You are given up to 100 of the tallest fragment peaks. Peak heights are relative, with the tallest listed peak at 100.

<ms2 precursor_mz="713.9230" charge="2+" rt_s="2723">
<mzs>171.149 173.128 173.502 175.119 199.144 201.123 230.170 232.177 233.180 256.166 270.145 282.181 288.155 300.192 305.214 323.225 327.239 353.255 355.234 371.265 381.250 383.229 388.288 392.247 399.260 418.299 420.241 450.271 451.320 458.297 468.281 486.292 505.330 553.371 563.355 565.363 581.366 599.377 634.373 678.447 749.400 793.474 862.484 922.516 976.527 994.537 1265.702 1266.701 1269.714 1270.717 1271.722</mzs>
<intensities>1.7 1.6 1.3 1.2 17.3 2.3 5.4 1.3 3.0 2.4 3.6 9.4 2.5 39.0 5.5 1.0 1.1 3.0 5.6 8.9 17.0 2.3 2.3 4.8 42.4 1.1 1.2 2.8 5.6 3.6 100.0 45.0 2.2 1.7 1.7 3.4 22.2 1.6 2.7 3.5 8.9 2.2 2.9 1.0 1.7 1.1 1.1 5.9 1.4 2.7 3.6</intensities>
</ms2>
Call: (+304.21)-SLEDLNK(+304.21)
How sure: probable, 90%
Modified residues: a TMTpro tag on the N-terminus and a TMTpro tag on K7; Calculated monoisotopic mass: 1425.8324 Da; Bond coverage: 6 of 6; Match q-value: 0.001; Protein: Apolipoprotein A-IV (Apoa4, P02651); Residues: 288-294; Species: Rattus norvegicus; Order not shown by the fragments: none
Identified fragments: 305.21 = whole tag | 392.25 = b1 | 451.32 = y1 | 505.33 = b2 | 565.36 = y2 | 634.37 = b3 | 678.45 = y3 | 749.40 = b4 | 793.47 = y4 | 862.48 = b5 | 922.52 = y5 | 976.53 = b6

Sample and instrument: The sample was obtained from Rattus norvegicus. Conditions of this sample: material: whole brain. The protease here was trypsin. Acquisition details: instrument Orbitrap Fusion, fragmentation HCD.